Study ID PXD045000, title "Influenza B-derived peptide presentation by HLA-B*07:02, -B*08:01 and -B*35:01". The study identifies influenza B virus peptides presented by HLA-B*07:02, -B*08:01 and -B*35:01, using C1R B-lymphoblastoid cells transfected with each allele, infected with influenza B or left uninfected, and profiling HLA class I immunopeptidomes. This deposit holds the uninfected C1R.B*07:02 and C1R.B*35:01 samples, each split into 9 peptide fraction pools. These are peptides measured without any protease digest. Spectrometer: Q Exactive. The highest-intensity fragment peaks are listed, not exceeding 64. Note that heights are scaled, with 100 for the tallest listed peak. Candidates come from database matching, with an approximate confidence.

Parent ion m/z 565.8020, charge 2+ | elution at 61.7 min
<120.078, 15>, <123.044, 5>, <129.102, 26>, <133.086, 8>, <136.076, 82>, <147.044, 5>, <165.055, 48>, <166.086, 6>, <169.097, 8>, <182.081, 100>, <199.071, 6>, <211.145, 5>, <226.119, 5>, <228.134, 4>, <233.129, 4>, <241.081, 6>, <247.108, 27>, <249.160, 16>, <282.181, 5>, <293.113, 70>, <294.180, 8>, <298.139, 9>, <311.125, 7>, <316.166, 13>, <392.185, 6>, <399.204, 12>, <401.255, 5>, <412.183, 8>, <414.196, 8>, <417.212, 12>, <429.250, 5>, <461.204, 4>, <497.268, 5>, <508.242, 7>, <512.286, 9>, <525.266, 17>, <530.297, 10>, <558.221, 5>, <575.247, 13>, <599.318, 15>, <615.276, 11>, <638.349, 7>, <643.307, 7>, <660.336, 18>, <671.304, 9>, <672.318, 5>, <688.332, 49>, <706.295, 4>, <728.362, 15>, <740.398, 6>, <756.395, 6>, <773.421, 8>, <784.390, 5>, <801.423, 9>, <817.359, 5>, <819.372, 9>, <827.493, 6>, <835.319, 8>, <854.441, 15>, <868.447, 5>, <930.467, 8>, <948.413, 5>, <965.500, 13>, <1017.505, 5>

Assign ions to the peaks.
immonium Y (136.076); y1 (166.086); a2 (249.160); y2 (294.180); b3 (392.185); y4 (512.286); y7 (854.441); b8 (965.500); y8 (1017.505)

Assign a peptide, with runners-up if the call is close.
LYDVQAFKF (prob. 0.99)

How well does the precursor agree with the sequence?
The calculated m/z equals 565.7977; accordingly, the error equals +7.6 ppm.